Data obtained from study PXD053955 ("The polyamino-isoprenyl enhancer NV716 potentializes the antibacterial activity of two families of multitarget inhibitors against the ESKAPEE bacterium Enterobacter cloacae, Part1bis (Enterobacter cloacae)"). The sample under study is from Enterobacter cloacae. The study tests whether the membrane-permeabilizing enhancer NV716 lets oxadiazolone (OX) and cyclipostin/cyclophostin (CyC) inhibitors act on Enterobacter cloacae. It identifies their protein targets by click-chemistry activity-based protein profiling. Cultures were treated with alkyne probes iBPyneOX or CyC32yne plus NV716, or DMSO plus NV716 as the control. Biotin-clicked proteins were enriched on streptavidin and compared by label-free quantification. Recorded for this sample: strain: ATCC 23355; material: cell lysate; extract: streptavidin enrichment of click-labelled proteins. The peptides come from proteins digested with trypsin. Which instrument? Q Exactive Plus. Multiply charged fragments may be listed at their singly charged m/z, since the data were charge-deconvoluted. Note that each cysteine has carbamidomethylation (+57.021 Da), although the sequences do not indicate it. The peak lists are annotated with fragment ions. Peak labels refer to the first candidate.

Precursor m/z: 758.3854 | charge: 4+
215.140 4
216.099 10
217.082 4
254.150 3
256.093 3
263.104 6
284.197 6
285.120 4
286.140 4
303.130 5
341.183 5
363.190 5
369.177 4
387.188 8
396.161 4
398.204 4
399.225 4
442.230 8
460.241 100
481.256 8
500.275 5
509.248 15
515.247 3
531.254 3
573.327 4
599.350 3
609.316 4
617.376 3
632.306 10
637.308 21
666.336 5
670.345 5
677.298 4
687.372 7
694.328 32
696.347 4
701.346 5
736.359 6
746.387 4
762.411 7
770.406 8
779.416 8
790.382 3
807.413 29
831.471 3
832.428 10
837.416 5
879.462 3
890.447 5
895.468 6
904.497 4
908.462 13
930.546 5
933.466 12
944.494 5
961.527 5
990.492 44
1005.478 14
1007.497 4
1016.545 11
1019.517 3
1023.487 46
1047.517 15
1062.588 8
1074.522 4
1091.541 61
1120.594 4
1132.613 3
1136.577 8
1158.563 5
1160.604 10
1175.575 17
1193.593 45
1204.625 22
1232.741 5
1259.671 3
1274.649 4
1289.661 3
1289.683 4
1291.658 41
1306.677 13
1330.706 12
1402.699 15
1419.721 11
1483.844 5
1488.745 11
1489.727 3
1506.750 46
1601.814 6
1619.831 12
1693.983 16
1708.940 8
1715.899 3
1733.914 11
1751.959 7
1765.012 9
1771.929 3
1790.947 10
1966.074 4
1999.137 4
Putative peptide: unidentified
Measured neutral mass: 3029.512 Da